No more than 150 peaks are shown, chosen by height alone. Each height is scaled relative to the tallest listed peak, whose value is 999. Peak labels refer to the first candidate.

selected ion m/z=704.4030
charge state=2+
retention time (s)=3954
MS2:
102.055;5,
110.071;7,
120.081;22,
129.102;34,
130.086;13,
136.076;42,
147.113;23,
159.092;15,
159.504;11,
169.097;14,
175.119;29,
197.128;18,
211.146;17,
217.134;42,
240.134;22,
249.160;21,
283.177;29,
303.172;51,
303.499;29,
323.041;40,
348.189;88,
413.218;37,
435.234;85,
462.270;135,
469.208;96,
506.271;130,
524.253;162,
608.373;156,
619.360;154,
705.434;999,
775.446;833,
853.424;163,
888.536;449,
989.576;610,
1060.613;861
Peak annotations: 175.12 = y1; 435.23 = y3; 506.27 = y4; 619.36 = y5; 775.45 = y7; 888.54 = y8; 989.58 = y9; 1060.61 = y10; 348.19 = b3; 169.10 = internal AP; 136.08 = Imm-Y
Peptide candidates:
- AYIATLGVLAPYR: firm, 99%
Formula: C67H106N16O17 | Precursor error: -0.5 ppm | Cleavages seen: 8 of 12 | Protein's organism: Chlamydomonas reinhardtii | Neutral mass: 1406.791 Da

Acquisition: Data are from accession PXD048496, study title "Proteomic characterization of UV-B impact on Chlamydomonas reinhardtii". The sample was sourced from Chlamydomonas reinhardtii. The sample: material: cells, membrane-enriched pellet; treatment: UV-B; time: 16 h; medium: High Salt Medium. Proteolytic enzyme: trypsin. Acquired on Q Exactive HF.